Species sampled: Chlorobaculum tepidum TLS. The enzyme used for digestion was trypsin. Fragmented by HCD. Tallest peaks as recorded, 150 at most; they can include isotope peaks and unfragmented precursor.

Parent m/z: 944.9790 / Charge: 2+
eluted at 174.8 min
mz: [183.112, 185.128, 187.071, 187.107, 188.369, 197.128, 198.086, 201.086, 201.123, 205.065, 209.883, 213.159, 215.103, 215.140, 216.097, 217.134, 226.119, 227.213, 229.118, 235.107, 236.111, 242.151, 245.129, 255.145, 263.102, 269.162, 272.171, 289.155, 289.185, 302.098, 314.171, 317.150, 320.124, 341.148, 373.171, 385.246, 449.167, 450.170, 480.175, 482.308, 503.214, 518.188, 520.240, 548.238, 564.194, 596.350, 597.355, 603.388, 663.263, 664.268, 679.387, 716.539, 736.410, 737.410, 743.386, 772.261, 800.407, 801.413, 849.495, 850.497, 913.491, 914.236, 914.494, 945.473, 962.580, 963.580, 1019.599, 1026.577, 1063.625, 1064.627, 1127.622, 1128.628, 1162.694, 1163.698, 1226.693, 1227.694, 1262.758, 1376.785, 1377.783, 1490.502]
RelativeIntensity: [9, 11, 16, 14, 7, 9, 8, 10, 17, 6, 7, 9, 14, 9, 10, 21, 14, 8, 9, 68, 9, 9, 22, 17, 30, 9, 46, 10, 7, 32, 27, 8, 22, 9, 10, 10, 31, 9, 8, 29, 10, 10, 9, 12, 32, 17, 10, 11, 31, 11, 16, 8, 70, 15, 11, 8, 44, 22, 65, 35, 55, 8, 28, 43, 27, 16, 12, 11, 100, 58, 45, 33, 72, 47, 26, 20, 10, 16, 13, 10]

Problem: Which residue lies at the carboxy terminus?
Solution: That is arginine (R).

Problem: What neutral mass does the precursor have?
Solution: Applying (m/z − 1.00728) × 2 yields 1887.943 Da.

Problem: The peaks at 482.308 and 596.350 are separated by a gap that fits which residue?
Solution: The gap comes to 114.042. The residue that fits is asparagine (N), residue mass 114.043.

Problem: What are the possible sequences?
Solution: DFGEDVVTILGM[Oxidation]NPLPR, secure, 99%

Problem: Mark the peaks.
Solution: a2 235.107; a2 M+1 236.111; y2-NH3 255.145; b2 263.102; y2 272.171; GED internal 302.098; DVV internal 314.171; b3 320.124; TILG internal 385.246; b4 449.167; b4 M+1 450.170; y4 482.308; b5 564.194; y5 596.350; y5 M+1 597.355; b6 663.263; b6 M+1 664.268; y6-CH4SO 679.387; y7-CH4SO 736.410; y7-CH4SO M+1 737.410; y6 743.386; y7 800.407; y7 M+1 801.413; y8-CH4SO 849.495; y8-CH4SO M+1 850.497; y8 913.491; y8 M+1 914.494; y9-CH4SO 962.580; y9-CH4SO M+1 963.580; y9 1026.577; y10-CH4SO 1063.625; y10-CH4SO M+1 1064.627; y10 1127.622; y10 M+1 1128.628; y11-CH4SO 1162.694; y11-CH4SO M+1 1163.698; y11 1226.693; y11 M+1 1227.694; y13-CH4SO 1376.785; y13-CH4SO M+1 1377.783

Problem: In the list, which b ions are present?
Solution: b2, b3, b4, b5 and b6.

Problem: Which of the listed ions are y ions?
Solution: y2, y4, y5, y6, y7, y8, y9, y10 and y11.